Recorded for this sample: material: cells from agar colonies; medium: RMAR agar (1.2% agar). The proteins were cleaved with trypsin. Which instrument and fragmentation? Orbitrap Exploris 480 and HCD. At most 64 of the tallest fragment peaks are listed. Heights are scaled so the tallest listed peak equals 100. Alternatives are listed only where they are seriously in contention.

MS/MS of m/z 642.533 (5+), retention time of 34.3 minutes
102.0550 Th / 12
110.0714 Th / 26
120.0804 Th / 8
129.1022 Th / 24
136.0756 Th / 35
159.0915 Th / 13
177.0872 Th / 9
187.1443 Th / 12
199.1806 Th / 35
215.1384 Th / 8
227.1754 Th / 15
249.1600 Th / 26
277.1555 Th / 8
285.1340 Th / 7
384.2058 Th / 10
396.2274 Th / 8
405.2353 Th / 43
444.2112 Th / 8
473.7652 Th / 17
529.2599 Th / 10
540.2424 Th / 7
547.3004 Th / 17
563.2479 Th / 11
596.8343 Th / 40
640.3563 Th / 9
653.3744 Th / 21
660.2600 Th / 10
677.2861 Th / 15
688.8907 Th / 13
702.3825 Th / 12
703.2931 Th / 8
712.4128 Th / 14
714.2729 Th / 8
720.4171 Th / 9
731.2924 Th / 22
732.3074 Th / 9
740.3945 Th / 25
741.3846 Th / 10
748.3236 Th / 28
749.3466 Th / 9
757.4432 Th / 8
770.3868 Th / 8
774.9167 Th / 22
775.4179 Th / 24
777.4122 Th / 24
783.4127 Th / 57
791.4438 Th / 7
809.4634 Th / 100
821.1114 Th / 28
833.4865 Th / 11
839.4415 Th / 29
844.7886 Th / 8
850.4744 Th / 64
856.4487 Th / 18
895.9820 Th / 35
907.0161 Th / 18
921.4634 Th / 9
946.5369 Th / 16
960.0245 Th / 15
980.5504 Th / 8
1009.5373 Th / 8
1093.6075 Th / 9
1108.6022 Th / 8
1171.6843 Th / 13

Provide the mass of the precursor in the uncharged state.
The neutral mass is 3207.629 Da, from (m/z − 1.00728) × 5.

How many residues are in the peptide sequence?
Residue count: 28.

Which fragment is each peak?
ion	m/z
immonium E	102.06
immonium H	110.07
immonium F	120.08
y1-H2O	129.10
immonium Y	136.08
immonium W	159.09
a2	249.16
b2	277.16
int. FH	285.13
int. VFH	384.21
y7-H2O²⁺	396.23
y7²⁺	405.24
y8²⁺	473.77
y9²⁺	547.30
b5	563.25
y10²⁺	596.83
y17³⁺	640.36
y11²⁺	653.37
b6-NH3	660.26
b6	677.29
y12²⁺	688.89
y18³⁺	702.38
y6	712.41
b7-NH3	731.29
y19³⁺	740.39
b7	748.32
y14²⁺	774.92
y14²⁺ isotope	775.42
y20³⁺	783.41
y7	809.46
y21³⁺	821.11
y15²⁺	839.44
y22³⁺	844.79
y16²⁺	895.98
y17²⁺	960.02

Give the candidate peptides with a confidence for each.
- LYGNDNAIENWKIEGDALVFHPPTNRPK 99%

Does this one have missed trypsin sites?
missed=1; after K12.

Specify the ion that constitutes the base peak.
The signal at m/z 809.4634 corresponds to y7, namely the last 7 residues (PPTNRPK), charge 1+.

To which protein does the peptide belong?
3-keto-alpha-glucoside-1,2-lyase/3-keto-2-hydroxy-glucal hydratase domain-containing protein (Celly_1662, F0RAT0, Cellulophaga lytica), residues 59 to 86.

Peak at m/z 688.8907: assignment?
m/z 688.8907 is y12²⁺: the last 12 residues (ALVFHPPTNRPK), charge 2+.